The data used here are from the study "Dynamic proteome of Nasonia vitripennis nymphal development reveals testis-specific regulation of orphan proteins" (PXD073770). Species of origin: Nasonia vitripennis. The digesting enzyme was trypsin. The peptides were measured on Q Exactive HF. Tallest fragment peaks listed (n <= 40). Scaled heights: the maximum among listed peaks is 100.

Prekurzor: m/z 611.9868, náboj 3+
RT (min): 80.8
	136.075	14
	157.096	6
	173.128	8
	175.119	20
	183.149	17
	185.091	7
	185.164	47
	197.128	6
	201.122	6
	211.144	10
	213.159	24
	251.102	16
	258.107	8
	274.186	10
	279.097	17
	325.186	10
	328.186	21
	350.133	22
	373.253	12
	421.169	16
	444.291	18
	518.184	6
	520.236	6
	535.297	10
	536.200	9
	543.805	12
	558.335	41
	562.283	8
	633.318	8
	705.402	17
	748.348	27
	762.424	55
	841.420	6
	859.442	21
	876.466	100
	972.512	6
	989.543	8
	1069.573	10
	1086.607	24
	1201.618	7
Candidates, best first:
* IVDYAADPLNGFNAVVR [0.99]
Chemical formula: C83H128N22O25; Mass error: -1.9 ppm; Backbone bonds with an ion: 14 of 16; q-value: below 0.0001; Protein: Uncharacterized protein (100122638, A0A7M7QGX3); Organism: Nasonia vitripennis; Precursor neutral mass: 1832.939 Da
Ions assigned: 175.119 = y1 | 274.186 = y2 | 373.253 = y3 | 444.291 = y4 | 558.335 = y5 | 705.402 = y6 | 762.424 = y7 | 876.466 = y8 | 989.543 = y9 | 1086.607 = y10 | 543.805 = y10^2 | 1201.618 = y11 | 213.159 = b2 | 328.186 = b3 | 562.283 = b5 | 633.318 = b6 | 748.348 = b7 | 859.442 = y8-NH3 | 1069.573 = y10-NH3 | 535.297 = y10-NH3^2 | 185.164 = a2 | 183.149 = int PL-CO | 211.144 = int PL | 251.102 = int DY-CO | 258.107 = int AAD | 279.097 = int DY | 325.186 = int PLN | 350.133 = int DYA | 421.169 = int DYAA | 136.075 = immonium Y